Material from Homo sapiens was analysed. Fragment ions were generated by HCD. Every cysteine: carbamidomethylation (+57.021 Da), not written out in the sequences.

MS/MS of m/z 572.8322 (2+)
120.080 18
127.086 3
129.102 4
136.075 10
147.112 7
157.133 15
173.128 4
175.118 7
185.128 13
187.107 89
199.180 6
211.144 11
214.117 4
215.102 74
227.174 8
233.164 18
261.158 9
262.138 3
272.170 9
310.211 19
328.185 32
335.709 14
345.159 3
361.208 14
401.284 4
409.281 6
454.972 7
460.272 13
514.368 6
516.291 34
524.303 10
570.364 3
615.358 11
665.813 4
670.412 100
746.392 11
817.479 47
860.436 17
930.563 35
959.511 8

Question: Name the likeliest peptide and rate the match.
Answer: DVLFPLVVDK, very high, 99%

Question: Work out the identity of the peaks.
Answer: 120.08 -> immonium F | 129.10 -> y1-H2O | 147.11 -> y1 | 187.11 -> a2 | 211.14 -> internal PL | 215.10 -> b2 | 233.16 -> internal LF-CO | 261.16 -> internal LF | 262.14 -> y2 | 310.21 -> internal PLV | 328.19 -> b3 | 335.71 -> y6++ | 361.21 -> y3 | 409.28 -> internal PLVV | 460.27 -> y4 | 524.30 -> internal PLVVD | 670.41 -> y6 | 817.48 -> y7 | 930.56 -> y8

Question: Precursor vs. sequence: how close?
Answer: Calculated m/z 572.8343 implies an error of -3.6 ppm.

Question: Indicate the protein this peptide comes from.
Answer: UDP-glucose:glycoprotein glucosyltransferase 1 (UGGT1, Q9NYU2), residues 1344 to 1353.

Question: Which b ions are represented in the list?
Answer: b2 and b3.